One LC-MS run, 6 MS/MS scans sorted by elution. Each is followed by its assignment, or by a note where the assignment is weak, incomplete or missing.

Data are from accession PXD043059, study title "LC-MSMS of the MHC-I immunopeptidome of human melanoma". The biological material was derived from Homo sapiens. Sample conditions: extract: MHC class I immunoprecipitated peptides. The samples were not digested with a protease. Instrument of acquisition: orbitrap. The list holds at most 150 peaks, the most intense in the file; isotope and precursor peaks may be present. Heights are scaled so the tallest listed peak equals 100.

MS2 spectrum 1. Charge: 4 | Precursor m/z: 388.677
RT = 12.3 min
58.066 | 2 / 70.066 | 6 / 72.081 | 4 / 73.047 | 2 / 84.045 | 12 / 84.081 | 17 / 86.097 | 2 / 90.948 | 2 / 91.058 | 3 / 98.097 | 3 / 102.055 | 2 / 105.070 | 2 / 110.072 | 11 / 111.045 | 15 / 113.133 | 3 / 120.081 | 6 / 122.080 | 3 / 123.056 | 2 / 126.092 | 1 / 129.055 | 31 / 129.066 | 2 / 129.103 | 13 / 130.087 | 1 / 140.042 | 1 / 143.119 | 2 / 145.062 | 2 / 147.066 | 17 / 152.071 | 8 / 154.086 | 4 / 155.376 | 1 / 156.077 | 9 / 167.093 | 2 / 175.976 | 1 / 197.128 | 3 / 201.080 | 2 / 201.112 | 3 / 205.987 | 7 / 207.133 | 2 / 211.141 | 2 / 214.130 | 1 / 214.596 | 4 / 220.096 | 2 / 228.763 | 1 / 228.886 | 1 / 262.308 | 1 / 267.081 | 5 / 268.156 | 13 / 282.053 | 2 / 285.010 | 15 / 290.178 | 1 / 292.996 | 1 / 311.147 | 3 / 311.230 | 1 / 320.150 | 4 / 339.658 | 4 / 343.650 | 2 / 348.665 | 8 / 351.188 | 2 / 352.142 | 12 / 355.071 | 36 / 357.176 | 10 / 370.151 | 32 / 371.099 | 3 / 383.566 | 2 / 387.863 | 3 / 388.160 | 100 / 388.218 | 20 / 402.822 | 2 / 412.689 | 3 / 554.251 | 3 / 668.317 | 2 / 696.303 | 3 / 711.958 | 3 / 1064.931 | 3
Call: unknown
Neutral mass: 1550.679 Da

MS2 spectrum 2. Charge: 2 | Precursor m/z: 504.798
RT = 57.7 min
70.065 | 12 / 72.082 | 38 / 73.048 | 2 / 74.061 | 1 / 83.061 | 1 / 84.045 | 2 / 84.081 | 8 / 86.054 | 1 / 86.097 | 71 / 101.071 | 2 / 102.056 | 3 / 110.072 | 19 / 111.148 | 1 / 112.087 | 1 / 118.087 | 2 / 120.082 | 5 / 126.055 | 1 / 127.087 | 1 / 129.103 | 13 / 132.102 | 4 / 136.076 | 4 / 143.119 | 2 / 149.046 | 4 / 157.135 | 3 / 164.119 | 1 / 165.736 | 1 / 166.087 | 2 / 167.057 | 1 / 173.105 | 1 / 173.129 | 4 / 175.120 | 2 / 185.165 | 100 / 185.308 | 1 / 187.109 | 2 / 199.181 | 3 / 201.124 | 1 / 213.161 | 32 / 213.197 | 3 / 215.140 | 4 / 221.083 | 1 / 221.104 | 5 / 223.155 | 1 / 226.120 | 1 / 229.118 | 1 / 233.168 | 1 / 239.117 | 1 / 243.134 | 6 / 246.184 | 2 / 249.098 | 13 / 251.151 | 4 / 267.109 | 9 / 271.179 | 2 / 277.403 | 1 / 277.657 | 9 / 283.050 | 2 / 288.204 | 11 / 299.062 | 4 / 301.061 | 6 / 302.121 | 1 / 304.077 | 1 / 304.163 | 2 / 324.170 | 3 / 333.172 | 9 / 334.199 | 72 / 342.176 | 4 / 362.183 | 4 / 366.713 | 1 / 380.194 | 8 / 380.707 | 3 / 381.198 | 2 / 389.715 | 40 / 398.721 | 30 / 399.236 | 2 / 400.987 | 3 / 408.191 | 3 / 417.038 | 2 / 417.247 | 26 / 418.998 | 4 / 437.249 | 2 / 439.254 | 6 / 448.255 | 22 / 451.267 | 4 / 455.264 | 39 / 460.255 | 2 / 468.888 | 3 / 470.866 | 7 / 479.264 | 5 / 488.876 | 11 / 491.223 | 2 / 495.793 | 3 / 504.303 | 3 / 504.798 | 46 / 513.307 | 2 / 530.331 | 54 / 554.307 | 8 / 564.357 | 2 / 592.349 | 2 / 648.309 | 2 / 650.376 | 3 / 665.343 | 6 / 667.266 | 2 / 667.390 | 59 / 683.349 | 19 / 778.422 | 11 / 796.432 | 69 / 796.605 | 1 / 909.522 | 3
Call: VIEHLERL [fairly confident]
Calculated monoisotopic mass: 1007.5764 Da
Cleavages seen: 7 of 7
Protein's organism: Homo sapiens
Neutral mass: 1007.581 Da
Identified fragments: y1 at 132.10, y2 at 288.20, y3 at 417.25, y4 at 530.33, y5 at 667.39, y5++ at 334.20, y6 at 796.43, y6++ at 398.72, y7 at 909.52, y7++ at 455.26, b2 at 213.16, b4 at 479.26, b5 at 592.35, b7++ at 439.25, y2-NH3 at 271.18, y3-H2O at 399.24, y4-NH3 at 513.31, y6-H2O at 778.42, y6-H2O++ at 389.72, a2 at 185.17, a4 at 451.27, parent-H2O++ at 495.79, parent++ at 504.80, IE-CO internal at 215.14, HL-CO internal at 223.16, EH-CO internal at 239.12, IE internal at 243.13, EH-H2O internal at 249.10, HL internal at 251.15, EH internal at 267.11, IEH-H2O internal at 362.18, IEH internal at 380.19, Imm-V at 72.08, Imm-E-H2O at 84.05, Imm-L/I at 86.10, Imm-E at 102.06, Imm-H at 110.07, Imm-R-NH3 at 112.09, IEH internal M+1 at 381.20

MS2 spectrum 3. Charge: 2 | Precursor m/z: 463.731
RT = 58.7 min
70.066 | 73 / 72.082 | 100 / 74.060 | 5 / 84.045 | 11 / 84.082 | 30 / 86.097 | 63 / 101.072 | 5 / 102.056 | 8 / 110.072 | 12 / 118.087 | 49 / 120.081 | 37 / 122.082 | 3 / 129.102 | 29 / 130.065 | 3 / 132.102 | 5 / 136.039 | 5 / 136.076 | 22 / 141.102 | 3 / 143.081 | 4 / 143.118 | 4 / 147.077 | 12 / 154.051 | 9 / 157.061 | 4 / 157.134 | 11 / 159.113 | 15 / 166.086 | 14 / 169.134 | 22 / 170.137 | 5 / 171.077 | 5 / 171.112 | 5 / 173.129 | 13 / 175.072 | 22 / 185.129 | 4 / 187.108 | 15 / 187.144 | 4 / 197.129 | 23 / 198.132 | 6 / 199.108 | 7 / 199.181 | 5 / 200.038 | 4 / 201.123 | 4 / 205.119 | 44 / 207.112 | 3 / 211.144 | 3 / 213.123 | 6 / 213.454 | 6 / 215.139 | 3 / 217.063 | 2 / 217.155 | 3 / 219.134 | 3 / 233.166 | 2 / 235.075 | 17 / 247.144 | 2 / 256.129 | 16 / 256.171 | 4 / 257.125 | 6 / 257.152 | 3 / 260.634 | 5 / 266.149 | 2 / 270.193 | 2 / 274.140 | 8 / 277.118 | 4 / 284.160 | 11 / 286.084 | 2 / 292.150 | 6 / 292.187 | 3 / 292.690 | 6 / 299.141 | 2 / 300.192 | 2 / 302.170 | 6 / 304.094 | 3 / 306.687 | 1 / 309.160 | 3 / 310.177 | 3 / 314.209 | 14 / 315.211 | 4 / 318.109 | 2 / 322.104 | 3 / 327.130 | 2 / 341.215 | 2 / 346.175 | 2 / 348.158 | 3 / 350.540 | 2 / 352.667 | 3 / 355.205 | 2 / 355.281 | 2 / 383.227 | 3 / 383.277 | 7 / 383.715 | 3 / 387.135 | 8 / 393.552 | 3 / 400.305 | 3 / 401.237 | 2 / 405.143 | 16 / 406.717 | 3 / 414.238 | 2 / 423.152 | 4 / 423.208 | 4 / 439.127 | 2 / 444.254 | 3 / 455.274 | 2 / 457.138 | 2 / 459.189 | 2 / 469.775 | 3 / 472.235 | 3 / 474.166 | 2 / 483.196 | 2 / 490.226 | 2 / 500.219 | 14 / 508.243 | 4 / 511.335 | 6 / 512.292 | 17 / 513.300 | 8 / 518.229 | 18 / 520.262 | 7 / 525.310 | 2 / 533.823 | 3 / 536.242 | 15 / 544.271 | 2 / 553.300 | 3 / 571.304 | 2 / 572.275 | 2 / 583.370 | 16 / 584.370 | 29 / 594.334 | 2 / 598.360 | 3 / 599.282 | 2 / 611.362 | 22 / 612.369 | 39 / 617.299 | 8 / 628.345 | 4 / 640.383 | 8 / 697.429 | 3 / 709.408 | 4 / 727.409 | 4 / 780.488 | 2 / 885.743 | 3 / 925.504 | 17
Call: SM[Oxidation]STLVSSV [confident]
Calculated monoisotopic mass: 925.4426 Da
Cleavages seen: 7 of 8
Protein's organism: Homo sapiens
Neutral mass: 925.447 Da
Identified fragments: y1 at 118.09, y2 at 205.12, y3 at 292.15, b2 at 235.08, b3 at 322.10, b4 at 423.15, b5 at 536.24, y2-H2O at 187.11, y3-H2O at 274.14, b2-CH4SO at 171.08, b2-H2O at 217.06, b3-H2O at 304.09, b4-H2O at 405.14, b5-H2O at 518.23, b6-H2O at 617.30, a5 at 508.24, STL-H2O internal at 284.16, LVS internal at 300.19, STL internal at 302.17, TLV internal at 314.21, STLV internal at 401.24, Imm-V at 72.08, Imm-T at 74.06, Imm-L/I at 86.10, TLV internal M+1 at 315.21

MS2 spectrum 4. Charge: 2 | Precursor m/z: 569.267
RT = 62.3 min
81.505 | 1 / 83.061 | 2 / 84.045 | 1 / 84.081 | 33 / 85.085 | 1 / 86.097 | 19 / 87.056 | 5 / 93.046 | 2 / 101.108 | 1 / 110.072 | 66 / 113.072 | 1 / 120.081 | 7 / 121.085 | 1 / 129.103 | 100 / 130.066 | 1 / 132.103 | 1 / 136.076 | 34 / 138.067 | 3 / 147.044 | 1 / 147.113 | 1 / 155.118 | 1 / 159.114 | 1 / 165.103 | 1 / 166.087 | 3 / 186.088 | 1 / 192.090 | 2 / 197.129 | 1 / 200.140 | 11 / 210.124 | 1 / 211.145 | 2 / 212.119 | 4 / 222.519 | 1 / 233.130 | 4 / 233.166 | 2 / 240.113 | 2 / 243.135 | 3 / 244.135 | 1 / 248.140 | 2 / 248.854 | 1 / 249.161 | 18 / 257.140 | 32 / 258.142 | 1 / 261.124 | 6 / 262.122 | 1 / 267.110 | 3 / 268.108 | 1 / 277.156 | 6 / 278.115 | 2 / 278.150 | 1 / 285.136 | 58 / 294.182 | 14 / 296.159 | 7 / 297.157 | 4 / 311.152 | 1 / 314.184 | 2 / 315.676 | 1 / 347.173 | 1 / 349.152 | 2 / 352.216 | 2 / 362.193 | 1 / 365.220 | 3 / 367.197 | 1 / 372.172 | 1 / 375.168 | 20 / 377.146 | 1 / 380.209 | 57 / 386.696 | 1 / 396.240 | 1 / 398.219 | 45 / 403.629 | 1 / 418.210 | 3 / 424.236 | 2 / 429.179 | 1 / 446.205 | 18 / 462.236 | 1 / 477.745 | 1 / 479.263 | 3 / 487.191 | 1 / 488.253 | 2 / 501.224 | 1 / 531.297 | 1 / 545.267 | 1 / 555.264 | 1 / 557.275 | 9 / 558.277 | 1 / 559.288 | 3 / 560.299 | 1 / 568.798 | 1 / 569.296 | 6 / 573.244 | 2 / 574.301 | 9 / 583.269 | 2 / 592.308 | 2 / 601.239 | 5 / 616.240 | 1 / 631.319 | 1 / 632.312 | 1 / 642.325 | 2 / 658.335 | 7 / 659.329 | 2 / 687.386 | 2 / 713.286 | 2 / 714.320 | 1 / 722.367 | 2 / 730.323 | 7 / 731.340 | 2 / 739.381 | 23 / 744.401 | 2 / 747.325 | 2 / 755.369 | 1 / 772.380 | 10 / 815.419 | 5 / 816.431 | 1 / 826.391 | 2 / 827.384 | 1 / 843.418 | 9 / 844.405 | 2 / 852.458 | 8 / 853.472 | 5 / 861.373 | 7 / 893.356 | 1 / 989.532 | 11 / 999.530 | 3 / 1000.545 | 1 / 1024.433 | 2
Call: LYNDSFHEI [tentative]
Neutral mass: 1136.519 Da
Identified fragments: y1 at 132.10, y4 at 545.27, y5 at 632.31, y6 at 747.33, y7 at 861.37, y8 at 1024.43, b2 at 277.16, y2-H2O at 243.14, a2 at 249.16, DSFH internal at 487.19, Imm-E-H2O at 84.05, Imm-L/I at 86.10, Imm-N at 87.06, Imm-H at 110.07, Imm-F at 120.08, Imm-Y at 136.08, Imm-F M+1 at 121.09
Likely co-fragmented peptide: HFIPYNAKF (2+), giving y1 at 166.09, b2 at 285.14, y2 at 294.18, y3 at 365.22, b3 at 398.22, y4 at 479.26, y5 at 642.33, b5 at 658.34, y6 at 739.38, b6 at 772.38, b7 at 843.42, y7 at 852.46, y8 at 999.53

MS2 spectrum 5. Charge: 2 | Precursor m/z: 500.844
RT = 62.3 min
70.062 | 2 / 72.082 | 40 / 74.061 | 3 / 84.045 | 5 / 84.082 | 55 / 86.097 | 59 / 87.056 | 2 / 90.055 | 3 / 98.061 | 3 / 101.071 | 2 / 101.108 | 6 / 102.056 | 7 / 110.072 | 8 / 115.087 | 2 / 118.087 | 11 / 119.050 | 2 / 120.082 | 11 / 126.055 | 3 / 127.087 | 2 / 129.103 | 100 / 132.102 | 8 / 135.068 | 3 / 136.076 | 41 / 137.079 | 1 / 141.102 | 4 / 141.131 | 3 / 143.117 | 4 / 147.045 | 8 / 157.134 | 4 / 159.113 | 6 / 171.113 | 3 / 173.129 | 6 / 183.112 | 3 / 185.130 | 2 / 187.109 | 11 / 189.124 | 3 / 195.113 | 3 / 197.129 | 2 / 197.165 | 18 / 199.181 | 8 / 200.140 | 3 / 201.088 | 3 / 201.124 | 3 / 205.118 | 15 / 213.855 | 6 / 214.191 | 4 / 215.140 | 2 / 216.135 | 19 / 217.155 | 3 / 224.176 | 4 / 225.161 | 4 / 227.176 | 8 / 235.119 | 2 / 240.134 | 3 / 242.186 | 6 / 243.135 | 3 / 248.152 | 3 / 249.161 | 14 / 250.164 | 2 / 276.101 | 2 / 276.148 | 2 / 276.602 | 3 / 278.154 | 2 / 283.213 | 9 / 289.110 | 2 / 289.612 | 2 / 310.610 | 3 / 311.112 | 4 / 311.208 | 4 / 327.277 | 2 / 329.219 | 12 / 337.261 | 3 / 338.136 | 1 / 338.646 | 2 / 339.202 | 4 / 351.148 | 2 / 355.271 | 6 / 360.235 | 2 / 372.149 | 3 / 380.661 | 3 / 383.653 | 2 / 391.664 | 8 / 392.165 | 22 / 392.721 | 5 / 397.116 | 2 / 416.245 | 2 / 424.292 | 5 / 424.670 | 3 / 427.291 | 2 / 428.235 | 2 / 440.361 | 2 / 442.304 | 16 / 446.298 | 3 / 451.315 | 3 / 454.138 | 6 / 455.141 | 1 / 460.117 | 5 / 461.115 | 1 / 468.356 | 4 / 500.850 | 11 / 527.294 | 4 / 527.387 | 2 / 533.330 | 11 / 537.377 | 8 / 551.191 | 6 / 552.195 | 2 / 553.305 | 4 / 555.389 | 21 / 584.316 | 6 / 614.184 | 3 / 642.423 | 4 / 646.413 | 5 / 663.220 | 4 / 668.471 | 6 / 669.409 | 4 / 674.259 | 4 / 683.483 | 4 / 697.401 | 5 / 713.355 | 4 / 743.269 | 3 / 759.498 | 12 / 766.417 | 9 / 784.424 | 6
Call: KLSLLKSVL [leaning] / IKLSLKSLV [doubtful]
Different peptides fit this precursor.
Neutral mass: 999.673 Da
Identified fragments for the leading candidate: y1 at 132.10, y4 at 446.30, y7 at 759.50, b2 at 242.19, b3 at 329.22, b4 at 442.30, b5 at 555.39, b6 at 683.48, y4-NH3++ at 215.14, b2-H2O at 224.18, b2-NH3 at 225.16, b3-H2O at 311.21, b4-H2O at 424.29, b5-H2O at 537.38, a1 at 101.11, a2 at 214.19, LLK internal at 355.27, LSLL internal at 427.29, Imm-V at 72.08, Imm-K-NH3 at 84.08, Imm-L/I at 86.10

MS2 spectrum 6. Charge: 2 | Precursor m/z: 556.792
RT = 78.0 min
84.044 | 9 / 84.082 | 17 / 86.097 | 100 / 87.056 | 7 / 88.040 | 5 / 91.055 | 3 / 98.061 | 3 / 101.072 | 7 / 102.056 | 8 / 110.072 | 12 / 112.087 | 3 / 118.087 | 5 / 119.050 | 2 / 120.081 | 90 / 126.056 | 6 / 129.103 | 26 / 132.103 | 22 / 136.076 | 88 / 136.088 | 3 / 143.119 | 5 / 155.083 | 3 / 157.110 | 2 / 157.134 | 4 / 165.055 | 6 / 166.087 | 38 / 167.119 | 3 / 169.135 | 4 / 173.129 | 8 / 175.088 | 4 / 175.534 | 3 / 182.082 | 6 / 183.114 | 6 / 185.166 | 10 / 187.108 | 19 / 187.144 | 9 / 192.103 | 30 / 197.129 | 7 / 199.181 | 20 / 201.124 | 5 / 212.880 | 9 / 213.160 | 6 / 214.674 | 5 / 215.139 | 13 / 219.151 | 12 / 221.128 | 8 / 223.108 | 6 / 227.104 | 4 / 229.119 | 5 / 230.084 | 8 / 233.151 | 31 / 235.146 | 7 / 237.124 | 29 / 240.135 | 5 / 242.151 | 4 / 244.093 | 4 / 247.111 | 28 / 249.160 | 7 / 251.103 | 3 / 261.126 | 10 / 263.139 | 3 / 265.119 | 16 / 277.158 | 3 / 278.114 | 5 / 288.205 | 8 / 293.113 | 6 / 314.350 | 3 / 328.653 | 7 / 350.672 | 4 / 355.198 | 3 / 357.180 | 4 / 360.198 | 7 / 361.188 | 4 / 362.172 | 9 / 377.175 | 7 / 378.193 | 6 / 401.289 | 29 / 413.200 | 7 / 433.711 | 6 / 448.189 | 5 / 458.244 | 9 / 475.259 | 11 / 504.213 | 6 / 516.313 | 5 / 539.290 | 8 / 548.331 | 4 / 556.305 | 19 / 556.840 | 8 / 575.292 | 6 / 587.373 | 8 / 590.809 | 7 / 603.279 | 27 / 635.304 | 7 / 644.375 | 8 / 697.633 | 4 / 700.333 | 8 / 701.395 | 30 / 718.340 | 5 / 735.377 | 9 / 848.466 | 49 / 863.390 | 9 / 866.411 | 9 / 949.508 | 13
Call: YTFGQDRLI [confident]
Calculated monoisotopic mass: 1111.5662 Da
Cleavages seen: 7 of 8
Protein's organism: Homo sapiens
Neutral mass: 1111.569 Da
Identified fragments: y1 at 132.10, y3 at 401.29, y4 at 516.31, y5 at 644.38, y6 at 701.40, y7 at 848.47, y8 at 949.51, y8++ at 475.26, b2 at 265.12, b2-H2O at 247.11, a2 at 237.12, QD internal at 244.09, Imm-Q-NH3 at 84.04, Imm-L/I at 86.10, Imm-D at 88.04, Imm-Q at 101.07, Imm-R-NH3 at 112.09, Imm-F at 120.08, Imm-Y at 136.08